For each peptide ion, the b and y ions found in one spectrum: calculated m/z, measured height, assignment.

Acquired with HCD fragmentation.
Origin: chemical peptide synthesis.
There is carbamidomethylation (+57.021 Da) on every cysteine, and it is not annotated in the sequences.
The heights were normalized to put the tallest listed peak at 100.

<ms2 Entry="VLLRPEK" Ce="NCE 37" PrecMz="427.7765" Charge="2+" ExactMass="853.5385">
<productMz>147.113 213.160 276.155 321.700 326.244 373.208 378.242 482.345 529.309 579.398 642.393 708.440 755.477</productMz>
<int>9 12 3 1 1 24 9 5 15 1 100 4 69</int>
<ann>"y1" "b2" "y2" "y5++" "b3" "y3" "y6++" "b4" "y4" "b5" "y5" "b6" "y6"</ann>
</ms2>

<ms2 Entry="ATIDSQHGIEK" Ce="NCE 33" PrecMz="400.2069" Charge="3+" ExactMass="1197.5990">
<productMz>147.113 173.092 276.155 292.164 356.193 389.239 399.709 446.261 457.222 513.764 583.320 711.378 798.410 913.437 1026.521</productMz>
<int>63 46 30 10 3 13 40 89 67 15 100 8 51 91 2</int>
<ann>"y1" "b2" "y2" "y5++" "y6++" "y3" "y7++" "y4" "y8++" "y9++" "y5" "y6" "y7" "y8" "y9"</ann>
</ms2>

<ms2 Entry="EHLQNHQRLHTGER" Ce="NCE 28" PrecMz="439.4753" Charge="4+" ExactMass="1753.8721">
<productMz>175.119 231.619 267.109 300.148 304.162 361.183 378.536 380.193 416.550 431.890 434.741 459.236 462.231 484.580 496.931 498.770 508.251 522.260 527.594 542.617 567.300 599.290 622.294 624.321 647.332 688.351 712.374</productMz>
<int>14 7 18 2 1 15 17 6 23 4 12 18 23 1 100 34 1 3 2 11 14 3 2 20 3 5 1</int>
<ann>"y1" "y4++" "b2" "y5++" "y2" "y3" "y9+++" "b3" "y10+++" "b10+++" "y7++" "y11+++" "y4" "b12+++" "y12+++" "y8++" "b4" "b8++" "b13+++" "y13+++" "y9++" "y5" "b5" "y10++" "b10++" "y11++" "y6"</ann>
</ms2>

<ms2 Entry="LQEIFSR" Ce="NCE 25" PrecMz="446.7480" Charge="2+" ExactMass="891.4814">
<productMz>175.119 242.150 261.655 262.151 326.177 371.193 390.206 409.219 484.277 522.303 651.346 779.405</productMz>
<int>2 32 1 6 1 9 5 17 1 20 100 14</int>
<ann>"y1" "b2" "y4++" "y2" "y5++" "b3" "y6++" "y3" "b4" "y4" "y5" "y6"</ann>
</ms2>

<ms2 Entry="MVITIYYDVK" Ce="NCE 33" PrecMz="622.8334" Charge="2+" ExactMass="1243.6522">
<productMz>147.113 231.116 246.181 344.200 361.208 400.713 445.248 524.271 687.335 800.419 901.467 1014.551 1113.619</productMz>
<int>12 100 30 13 21 1 7 30 61 40 86 83 12</int>
<ann>"y1" "b2" "y2" "b3" "y3" "y6++" "b4" "y4" "y5" "y6" "y7" "y8" "y9"</ann>
</ms2>

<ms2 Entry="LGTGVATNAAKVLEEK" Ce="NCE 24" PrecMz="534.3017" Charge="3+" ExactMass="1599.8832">
<productMz>147.113 171.113 272.160 276.155 329.182 373.226 428.250 501.285 518.282 551.809 587.327 636.862 665.372 715.896 744.407</productMz>
<int>8 44 22 17 9 3 10 5 9 15 100 32 93 85 97</int>
<ann>"y1" "b2" "b3" "y2" "b4" "y6++" "b5" "y9++" "y4" "y10++" "y11++" "y12++" "y13++" "y14++" "y15++"</ann>
</ms2>

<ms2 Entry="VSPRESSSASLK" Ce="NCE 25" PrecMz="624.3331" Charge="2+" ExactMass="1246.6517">
<productMz>147.113 187.108 260.197 347.229 494.738 531.283 551.280 574.799 901.437 988.469 1061.559 1101.553</productMz>
<int>77 23 32 22 15 98 5 32 29 57 21 100</int>
<ann>"y1" "b2" "y2" "y3" "b10++" "y10++" "b11++" "y11++" "b9" "b10" "y10" "b11"</ann>
</ms2>

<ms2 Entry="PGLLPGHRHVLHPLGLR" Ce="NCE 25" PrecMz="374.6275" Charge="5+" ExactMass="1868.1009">
<productMz>155.081 175.119 268.166 269.173 278.184 345.224 346.714 355.542 381.250 438.923 445.602 458.309 464.609 483.275 496.960 532.809 534.655 535.324 555.361 589.351 657.881 828.484</productMz>
<int>17 11 47 6 95 64 8 4 23 17 17 38 32 14 100 20 16 8 44 31 4 4</int>
<ann>"b2" "y1" "b3" "y7+++" "y5++" "y3" "y6++" "b10+++" "b4" "b12+++" "y11+++" "y4" "y12+++" "b9++" "y13+++" "b10++" "y14+++" "b6" "y5" "b11++" "b12++" "b8"</ann>
</ms2>

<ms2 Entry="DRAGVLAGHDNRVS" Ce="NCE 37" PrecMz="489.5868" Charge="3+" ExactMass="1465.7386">
<productMz>106.050 205.118 238.135 250.135 272.135 306.677 343.172 361.219 364.178 392.688 400.194 428.207 439.236 475.262 484.749 496.749 499.262 534.283 553.771 562.794 590.289 598.313 612.346 631.821 683.383 727.348 740.405 784.370 855.407 877.464 968.491 1124.581</productMz>
<int>3 2 2 1 5 2 2 4 68 24 25 12 5 75 5 7 100 1 3 2 79 1 51 2 14 14 46 31 21 1 2 1</int>
<ann>"y1" "y2" "y4++" "b5++" "b2" "b6++" "b3" "y3" "y6++" "y7++" "b4" "y8++" "b9++" "y4" "y9++" "b10++" "b5" "y10++" "b11++" "y11++" "y5" "y12++" "b6" "b12++" "b7" "y6" "b8" "y7" "y8" "b9" "y9" "y11"</ann>
</ms2>

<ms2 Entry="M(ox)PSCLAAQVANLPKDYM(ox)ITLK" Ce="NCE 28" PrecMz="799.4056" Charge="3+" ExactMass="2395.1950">
<productMz>147.113 245.095 260.197 332.127 361.245 492.158 562.805 605.242 619.347 711.887 761.421 784.427 825.450 860.969 875.375 896.487 899.454 953.029 974.443 1033.045 1045.480 1076.561 1124.602 1125.087 1422.766</productMz>
<int>41 80 23 23 26 13 64 11 12 27 23 17 35 95 31 100 11 41 16 38 13 31 96 13 16</int>
<ann>"y1" "b2" "y2" "b3" "y3" "b4" "y9++" "b5" "y10++" "y12++" "y13++" "y6" "y14++" "y15++" "b8" "y16++" "y7" "y17++" "b9" "y18++" "b10" "y19++" "y9" "y20++" "y12"</ann>
</ms2>